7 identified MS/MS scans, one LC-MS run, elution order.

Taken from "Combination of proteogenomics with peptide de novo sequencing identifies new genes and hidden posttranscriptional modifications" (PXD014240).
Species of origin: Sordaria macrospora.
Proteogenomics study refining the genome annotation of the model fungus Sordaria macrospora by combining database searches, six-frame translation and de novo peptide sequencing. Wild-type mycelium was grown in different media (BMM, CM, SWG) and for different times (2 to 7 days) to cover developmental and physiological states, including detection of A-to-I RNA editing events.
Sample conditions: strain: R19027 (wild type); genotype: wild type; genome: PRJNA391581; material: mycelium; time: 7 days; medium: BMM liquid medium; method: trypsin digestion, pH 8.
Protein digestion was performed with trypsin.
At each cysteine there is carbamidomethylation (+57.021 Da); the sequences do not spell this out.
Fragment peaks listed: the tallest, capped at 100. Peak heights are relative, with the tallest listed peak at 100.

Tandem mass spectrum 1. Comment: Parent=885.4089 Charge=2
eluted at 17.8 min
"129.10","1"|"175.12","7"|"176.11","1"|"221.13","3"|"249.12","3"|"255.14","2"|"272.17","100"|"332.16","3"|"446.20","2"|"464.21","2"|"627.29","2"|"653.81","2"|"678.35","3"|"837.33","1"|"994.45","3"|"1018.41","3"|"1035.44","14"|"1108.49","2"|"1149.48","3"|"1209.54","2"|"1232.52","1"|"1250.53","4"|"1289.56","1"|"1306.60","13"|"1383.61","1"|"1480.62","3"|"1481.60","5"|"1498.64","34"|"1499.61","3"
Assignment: FTTNPTNSNDKYDPR
Certainty: secure, 99%
Residues whose order the peaks leave open: F1-T2, T3-N4, S8-D10, K11-Y12
Peak labels: [(175.12, "y1"), (221.13, "a2"), (249.12, "b2"), (255.14, "y2-NH3"), (272.17, "y2"), (332.16, "b3-H2O"), (446.20, "b4-H2O"), (464.21, "b4"), (653.81, "y11++"), (678.35, "y5"), (994.45, "y8"), (1108.49, "y9"), (1209.54, "y10"), (1289.56, "y11-NH3"), (1306.60, "y11"), (1383.61, "b12"), (1480.62, "b13-H2O"), (1481.60, "b13-NH3"), (1498.64, "b13")]

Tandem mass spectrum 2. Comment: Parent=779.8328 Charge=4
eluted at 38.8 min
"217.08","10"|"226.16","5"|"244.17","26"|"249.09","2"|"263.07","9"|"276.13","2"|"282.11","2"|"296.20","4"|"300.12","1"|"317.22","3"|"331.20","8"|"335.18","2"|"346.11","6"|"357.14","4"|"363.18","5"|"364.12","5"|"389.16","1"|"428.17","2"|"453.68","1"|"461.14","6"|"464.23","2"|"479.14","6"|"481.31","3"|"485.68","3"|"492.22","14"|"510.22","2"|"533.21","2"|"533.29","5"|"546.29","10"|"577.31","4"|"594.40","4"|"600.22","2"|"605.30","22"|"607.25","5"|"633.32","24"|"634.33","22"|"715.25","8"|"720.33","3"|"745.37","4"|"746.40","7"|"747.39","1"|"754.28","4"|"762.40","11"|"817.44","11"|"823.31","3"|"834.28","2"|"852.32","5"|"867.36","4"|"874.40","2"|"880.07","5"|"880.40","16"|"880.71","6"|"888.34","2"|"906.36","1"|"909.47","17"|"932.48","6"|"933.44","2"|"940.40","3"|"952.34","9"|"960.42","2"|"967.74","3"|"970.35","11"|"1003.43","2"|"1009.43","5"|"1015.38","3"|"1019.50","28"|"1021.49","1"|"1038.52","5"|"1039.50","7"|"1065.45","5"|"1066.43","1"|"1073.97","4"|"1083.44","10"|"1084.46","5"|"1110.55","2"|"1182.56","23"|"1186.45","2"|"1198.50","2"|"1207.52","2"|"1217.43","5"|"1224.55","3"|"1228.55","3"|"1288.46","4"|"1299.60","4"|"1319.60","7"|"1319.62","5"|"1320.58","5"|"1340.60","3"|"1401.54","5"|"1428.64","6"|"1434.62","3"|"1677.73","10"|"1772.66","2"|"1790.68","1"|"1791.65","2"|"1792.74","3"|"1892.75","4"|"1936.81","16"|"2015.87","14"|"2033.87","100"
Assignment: DTM[Oxidation]DPGAHELPGSDNEDHYSDAISGSASPK
Certainty: secure, 99%
Residues whose order the peaks leave open: D1-T2, P5-E9, N15-D17, G25-A27, P29-K30
Peak labels: [(217.08, "b2"), (226.16, "y2-H2O"), (244.17, "y2"), (249.09, "internal-TM[Oxidation]"), (263.07, "internal-M[Oxidation]D"), (300.12, "b3-CH4SO"), (331.20, "y3"), (346.11, "b3-H2O"), (357.14, "internal-PGSD"), (363.18, "internal-PGAH"), (364.12, "b3"), (461.14, "b4-H2O"), (479.14, "b4"), (485.68, "b9++"), (492.22, "internal-PGAHE"), (533.21, "b10-H2O++"), (546.29, "y6"), (600.22, "internal-PGSDNE"), (605.30, "internal-PGAHEL"), (633.32, "y7"), (746.40, "y8"), (817.44, "y9"), (823.31, "b8-H2O"), (880.07, "y26+++"), (906.36, "b9-CH4SO"), (932.48, "y10"), (940.40, "y18++"), (952.34, "b9-H2O"), (970.35, "b9"), (1019.50, "y11"), (1065.45, "b10-H2O"), (1073.97, "y21++"), (1083.44, "b10"), (1182.56, "y12"), (1198.50, "y23-NH3++"), (1319.60, "y26++"), (1319.62, "y13"), (1677.73, "y16"), (1792.74, "y17"), (1936.81, "y19"), (2015.87, "y20-H2O"), (2033.87, "y20")]
Probable co-eluting peptide: GKPVVICNEDDAEFQTSEAVK [z=3] - y3 317.22, b5 481.31, y5 533.29, b6 594.40, y7 762.40, y8 909.47, y9 1038.52

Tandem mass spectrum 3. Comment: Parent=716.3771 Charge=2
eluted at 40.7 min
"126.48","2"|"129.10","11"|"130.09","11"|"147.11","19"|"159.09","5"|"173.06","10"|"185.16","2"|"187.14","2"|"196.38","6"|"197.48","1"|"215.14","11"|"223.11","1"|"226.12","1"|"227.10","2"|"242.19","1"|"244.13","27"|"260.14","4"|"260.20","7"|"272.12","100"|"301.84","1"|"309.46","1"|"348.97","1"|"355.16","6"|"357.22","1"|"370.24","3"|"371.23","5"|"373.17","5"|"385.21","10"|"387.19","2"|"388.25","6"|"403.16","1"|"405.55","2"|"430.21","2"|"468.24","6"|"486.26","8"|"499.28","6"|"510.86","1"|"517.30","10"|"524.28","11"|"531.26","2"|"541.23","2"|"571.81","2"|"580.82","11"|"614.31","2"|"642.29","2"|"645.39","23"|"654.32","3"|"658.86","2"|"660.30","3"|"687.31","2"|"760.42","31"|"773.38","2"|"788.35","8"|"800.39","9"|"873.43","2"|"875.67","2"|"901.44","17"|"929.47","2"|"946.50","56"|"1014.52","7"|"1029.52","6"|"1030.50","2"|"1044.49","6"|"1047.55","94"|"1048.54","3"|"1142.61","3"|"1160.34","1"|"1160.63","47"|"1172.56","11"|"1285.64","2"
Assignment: DGVITWDKEQIK
Certainty: secure, 99%
Residues whose order the peaks leave open: none
Peak labels: [(129.10, "y1-H2O"), (130.09, "y1-NH3"), (147.11, "y1"), (159.09, "immonium W"), (173.06, "b2"), (187.14, "internal-IT-CO"), (215.14, "internal-IT"), (242.19, "y2-H2O"), (244.13, "a3"), (260.20, "y2"), (272.12, "b3"), (355.16, "internal-DKE-H2O"), (357.22, "a4"), (370.24, "y3-H2O"), (371.23, "y3-NH3"), (373.17, "internal-DKE"), (385.21, "b4"), (388.25, "y3"), (403.16, "internal-TWD"), (430.21, "internal-WDK"), (468.24, "b5-H2O"), (486.26, "b5"), (499.28, "y4-H2O"), (517.30, "y4"), (524.28, "y8++"), (571.81, "y9-H2O++"), (580.82, "y9++"), (645.39, "y5"), (654.32, "b6-H2O"), (658.86, "y11++"), (760.42, "y6"), (929.47, "y7-NH3"), (946.50, "y7"), (1029.52, "y8-H2O"), (1044.49, "b9"), (1047.55, "y8"), (1142.61, "y9-H2O"), (1160.63, "y9"), (1172.56, "b10"), (1285.64, "b11")]

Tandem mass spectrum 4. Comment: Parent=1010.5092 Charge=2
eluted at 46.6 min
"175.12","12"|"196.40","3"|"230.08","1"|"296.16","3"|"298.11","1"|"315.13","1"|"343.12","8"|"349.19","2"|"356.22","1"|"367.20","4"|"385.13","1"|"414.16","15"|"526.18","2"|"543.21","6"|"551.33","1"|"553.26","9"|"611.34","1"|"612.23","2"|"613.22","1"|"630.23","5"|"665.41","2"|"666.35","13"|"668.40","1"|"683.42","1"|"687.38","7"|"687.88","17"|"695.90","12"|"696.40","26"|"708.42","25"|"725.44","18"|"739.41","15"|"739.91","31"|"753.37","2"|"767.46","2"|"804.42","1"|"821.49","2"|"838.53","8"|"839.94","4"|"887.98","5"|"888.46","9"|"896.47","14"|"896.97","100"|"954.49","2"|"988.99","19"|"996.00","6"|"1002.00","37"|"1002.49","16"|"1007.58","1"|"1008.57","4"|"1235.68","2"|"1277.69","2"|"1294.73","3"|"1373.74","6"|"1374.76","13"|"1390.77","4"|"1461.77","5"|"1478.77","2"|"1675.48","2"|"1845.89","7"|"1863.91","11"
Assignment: [Acetyl]-ADNAESPPTAGEIPPVTRR
Certainty: probable, 90%
Residues whose order the peaks leave open: A1-D2, P7-E12, P14-R18
Peak labels: [(175.12, "y1"), (296.16, "internal-PPT"), (315.13, "a3"), (343.12, "b3"), (367.20, "internal-PPTA"), (414.16, "b4"), (526.18, "b5-NH3"), (543.21, "b5"), (551.33, "internal-PPVTR"), (553.26, "internal-PPTAGE"), (612.23, "b6-H2O"), (630.23, "b6"), (687.38, "y13-NH3++"), (695.90, "y13++"), (708.42, "y6-NH3"), (725.44, "y6"), (739.41, "y14++"), (821.49, "y7-NH3"), (838.53, "y7"), (896.47, "y17++"), (1002.00, "parent-NH3++"), (1373.74, "y13-NH3"), (1390.77, "y13"), (1845.89, "b18")]

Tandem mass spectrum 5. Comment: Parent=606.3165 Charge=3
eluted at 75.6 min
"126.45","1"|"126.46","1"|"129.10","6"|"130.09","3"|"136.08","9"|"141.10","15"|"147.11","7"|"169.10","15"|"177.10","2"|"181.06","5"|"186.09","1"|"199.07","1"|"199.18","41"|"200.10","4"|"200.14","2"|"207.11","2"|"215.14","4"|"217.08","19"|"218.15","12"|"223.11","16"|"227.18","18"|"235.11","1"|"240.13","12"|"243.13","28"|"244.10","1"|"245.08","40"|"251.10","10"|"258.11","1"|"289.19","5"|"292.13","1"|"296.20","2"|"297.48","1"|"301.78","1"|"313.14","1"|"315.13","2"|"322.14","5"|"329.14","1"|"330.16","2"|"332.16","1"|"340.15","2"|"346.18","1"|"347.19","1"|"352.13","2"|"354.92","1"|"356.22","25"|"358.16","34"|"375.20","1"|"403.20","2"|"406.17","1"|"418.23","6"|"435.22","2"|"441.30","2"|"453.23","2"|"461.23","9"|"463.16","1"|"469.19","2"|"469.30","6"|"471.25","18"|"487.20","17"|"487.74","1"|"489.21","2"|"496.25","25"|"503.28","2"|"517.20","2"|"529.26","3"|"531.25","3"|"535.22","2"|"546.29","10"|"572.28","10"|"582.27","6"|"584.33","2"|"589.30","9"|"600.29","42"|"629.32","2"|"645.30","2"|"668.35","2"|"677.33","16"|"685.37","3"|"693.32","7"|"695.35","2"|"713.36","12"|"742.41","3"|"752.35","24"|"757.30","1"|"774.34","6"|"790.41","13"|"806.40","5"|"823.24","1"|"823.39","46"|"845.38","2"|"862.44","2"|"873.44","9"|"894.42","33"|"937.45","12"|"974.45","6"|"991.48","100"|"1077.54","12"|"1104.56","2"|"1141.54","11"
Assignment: DEIIEIIPAAYQNEAK
Certainty: secure, 99%
Residues whose order the peaks leave open: D1-E2
Peak labels: [(129.10, "y1-H2O"), (130.09, "y1-NH3"), (136.08, "immonium Y"), (141.10, "internal-PA-CO"), (147.11, "y1"), (169.10, "internal-PA"), (200.14, "y2-H2O"), (207.11, "internal-AY-CO"), (215.14, "internal-EI-CO"), (217.08, "a2"), (218.15, "y2"), (235.11, "internal-AY"), (240.13, "internal-PAA"), (243.13, "internal-EI"), (245.08, "b2"), (292.13, "internal-YQ"), (315.13, "internal-NEA"), (330.16, "a3"), (340.15, "b3-H2O"), (347.19, "y3"), (356.22, "internal-EII"), (358.16, "b3"), (403.20, "y7-H2O++"), (406.17, "internal-YQN"), (453.23, "b4-H2O"), (461.23, "y4"), (469.30, "internal-IIEI"), (471.25, "b4"), (487.74, "y9-NH3++"), (496.25, "y9++"), (535.22, "internal-YQNE"), (582.27, "b5-H2O"), (589.30, "y5"), (600.29, "b5"), (645.30, "internal-PAAYQN"), (685.37, "a6"), (695.35, "b6-H2O"), (713.36, "b6"), (752.35, "y6"), (823.39, "y7"), (894.42, "y8"), (974.45, "y9-NH3"), (991.48, "y9"), (1104.56, "y10")]
Probable co-eluting peptide: IISYAQGFM[Oxidation]LMQEAAK [z=3] - b2 227.18, y3 289.19, y4 418.23, y5 546.29, y6 677.33, y7 790.41, y8 937.45, y10 1141.54

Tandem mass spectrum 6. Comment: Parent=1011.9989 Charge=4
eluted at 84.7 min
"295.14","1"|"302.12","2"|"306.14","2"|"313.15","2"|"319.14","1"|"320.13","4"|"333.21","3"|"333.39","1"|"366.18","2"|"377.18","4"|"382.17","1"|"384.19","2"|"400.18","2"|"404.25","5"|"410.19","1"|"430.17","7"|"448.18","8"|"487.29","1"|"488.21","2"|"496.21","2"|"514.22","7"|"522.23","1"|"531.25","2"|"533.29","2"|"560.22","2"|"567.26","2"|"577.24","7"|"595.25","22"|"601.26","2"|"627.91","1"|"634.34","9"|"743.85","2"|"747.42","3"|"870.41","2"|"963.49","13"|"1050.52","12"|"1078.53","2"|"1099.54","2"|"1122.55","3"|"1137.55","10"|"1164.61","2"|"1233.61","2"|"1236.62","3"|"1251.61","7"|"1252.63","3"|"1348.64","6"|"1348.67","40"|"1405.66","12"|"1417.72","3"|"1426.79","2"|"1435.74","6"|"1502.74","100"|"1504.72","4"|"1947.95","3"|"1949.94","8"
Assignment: AM[Oxidation]TQFPSPQFDLSLHLLSPSQSNPGPNSSSELTEAVSK
Certainty: probable, 90%
Residues whose order the peaks leave open: A1-T3, P6-L14, H15-N23, S30-E31, V36-S37
Peak labels: [(295.14, "internal-SPQ-H2O"), (302.12, "b3-H2O"), (313.15, "internal-SPQ"), (320.13, "b3"), (333.21, "y3"), (384.19, "b4-CH4SO"), (400.18, "internal-SPSQ"), (404.25, "y4"), (430.17, "b4-H2O"), (448.18, "b4"), (488.21, "internal-PQFD"), (514.22, "internal-PSQSN"), (531.25, "b5-CH4SO"), (533.29, "y5"), (567.26, "a5"), (577.24, "b5-H2O"), (595.25, "b5"), (634.34, "y6"), (747.42, "y7"), (963.49, "y9"), (1050.52, "y10"), (1099.54, "y22-H2O++"), (1137.55, "y11"), (1233.61, "y24++"), (1251.61, "y12"), (1348.67, "y13"), (1405.66, "y14"), (1502.74, "y15"), (1949.94, "b37++")]

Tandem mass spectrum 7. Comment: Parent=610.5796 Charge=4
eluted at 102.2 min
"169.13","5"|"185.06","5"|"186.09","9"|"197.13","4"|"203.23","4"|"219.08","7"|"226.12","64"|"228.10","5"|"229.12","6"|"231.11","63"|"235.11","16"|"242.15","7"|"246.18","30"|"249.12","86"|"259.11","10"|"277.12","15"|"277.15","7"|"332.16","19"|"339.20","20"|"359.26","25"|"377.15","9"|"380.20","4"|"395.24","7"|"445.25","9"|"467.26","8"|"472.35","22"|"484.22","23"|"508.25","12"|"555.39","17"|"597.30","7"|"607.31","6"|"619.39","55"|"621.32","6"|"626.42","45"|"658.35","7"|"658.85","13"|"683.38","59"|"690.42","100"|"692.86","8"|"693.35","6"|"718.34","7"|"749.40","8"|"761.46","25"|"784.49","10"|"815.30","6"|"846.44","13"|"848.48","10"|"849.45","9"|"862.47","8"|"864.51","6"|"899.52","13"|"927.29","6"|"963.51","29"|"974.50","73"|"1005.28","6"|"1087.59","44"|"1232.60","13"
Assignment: EFPQLQLEHQLIDSAAM[Oxidation]LLVK
Certainty: probable, 90%
Residues whose order the peaks leave open: E1-F2, P3-I12, V20-K21
Peak labels: [(219.08, "internal-AM[Oxidation]"), (226.12, "internal-PQ"), (229.12, "internal-ID"), (246.18, "y2"), (249.12, "a2"), (259.11, "b2-H2O"), (277.12, "b2"), (332.16, "internal-AM[Oxidation]L"), (339.20, "internal-PQL"), (359.26, "y3"), (445.25, "internal-AM[Oxidation]LL"), (467.26, "internal-PQLQ"), (472.35, "y4"), (484.22, "b4-H2O"), (508.25, "internal-QLEH"), (555.39, "y5-CH4SO"), (597.30, "b5-H2O"), (619.39, "y5"), (626.42, "y6-CH4SO"), (690.42, "y6"), (761.46, "y7"), (784.49, "y8-CH4SO"), (848.48, "y8"), (899.52, "y9-CH4SO"), (963.51, "y9"), (1232.60, "b10-H2O")]